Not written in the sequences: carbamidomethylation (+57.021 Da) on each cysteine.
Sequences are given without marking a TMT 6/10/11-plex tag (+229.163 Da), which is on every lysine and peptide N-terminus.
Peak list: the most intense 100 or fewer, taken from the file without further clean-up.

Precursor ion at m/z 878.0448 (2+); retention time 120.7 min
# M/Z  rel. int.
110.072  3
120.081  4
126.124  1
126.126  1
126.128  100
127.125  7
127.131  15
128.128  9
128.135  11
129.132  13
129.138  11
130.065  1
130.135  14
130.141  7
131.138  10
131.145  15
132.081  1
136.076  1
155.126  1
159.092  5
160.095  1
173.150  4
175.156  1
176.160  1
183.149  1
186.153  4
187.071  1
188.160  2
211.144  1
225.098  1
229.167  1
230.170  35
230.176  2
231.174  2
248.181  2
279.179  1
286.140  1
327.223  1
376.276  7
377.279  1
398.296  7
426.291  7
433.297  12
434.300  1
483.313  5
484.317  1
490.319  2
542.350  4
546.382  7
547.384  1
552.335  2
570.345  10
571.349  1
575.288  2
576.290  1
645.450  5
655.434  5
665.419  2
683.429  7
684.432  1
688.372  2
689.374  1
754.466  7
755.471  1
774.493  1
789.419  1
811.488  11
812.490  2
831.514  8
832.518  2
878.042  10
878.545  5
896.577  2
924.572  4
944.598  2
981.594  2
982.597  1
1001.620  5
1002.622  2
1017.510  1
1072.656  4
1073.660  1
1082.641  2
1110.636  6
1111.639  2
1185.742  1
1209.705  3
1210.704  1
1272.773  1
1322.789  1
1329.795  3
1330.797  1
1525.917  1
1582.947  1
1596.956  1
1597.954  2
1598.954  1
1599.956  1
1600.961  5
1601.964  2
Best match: PVGSLAGIGEVLGK, probability 99%
Bond coverage: 13 of 13
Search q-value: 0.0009
Protein match: Barrier-to-autointegration factor (BANF1, O75531)
Residues: 19-32
Neutral mass: 1754.075 Da
Residues whose order the peaks leave open: none
Fragment ions: 126.124 [reporter], 126.126 [reporter], 126.128 [reporter], 127.125 [reporter], 127.131 [reporter], 128.128 [reporter], 128.135 [reporter], 129.132 [reporter], 129.138 [reporter], 130.135 [reporter], 130.141 [reporter], 131.138 [reporter], 131.145 [reporter], 187.071 [internal GE], 230.170 [tag ion], 231.174 [tag ion 13C], 286.140 [internal GEV], 327.223 [b1], 376.276 [y1], 377.279 [y1 13C], 398.296 [a2], 426.291 [b2], 433.297 [y2], 434.300 [y2 13C], 483.313 [b3], 484.317 [b3 13C], 542.350 [a4], 546.382 [y3], 547.384 [y3 13C], 552.335 [b4-H2O], 570.345 [b4], 571.349 [b4 13C], 645.450 [y4], 655.434 [a5], 665.419 [b5-H2O], 683.429 [b5], 684.432 [b5 13C], 754.466 [b6], 755.471 [b6 13C], 774.493 [y5], 811.488 [b7], 812.490 [b7 13C], 831.514 [y6], 832.518 [y6 13C], 878.042 [p(2+)], 878.545 [p(2+) 13C], 896.577 [a8], 924.572 [b8], 944.598 [y7], 981.594 [b9], 982.597 [b9 13C], 1001.620 [y8], 1002.622 [y8 13C], 1072.656 [y9], 1073.660 [y9 13C], 1082.641 [a10], 1110.636 [b10], 1111.639 [b10 13C], 1185.742 [y10], 1209.705 [b11], 1210.704 [b11 13C], 1272.773 [y11], 1322.789 [b12], 1329.795 [y12], 1330.797 [y12 13C]

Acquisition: Sample source (organism): Homo sapiens. The sample: run type: fraction series; material: cells; fraction: 6. Peptides were produced with trypsin as the protease. Acquisition: HCD on Q Exactive HF.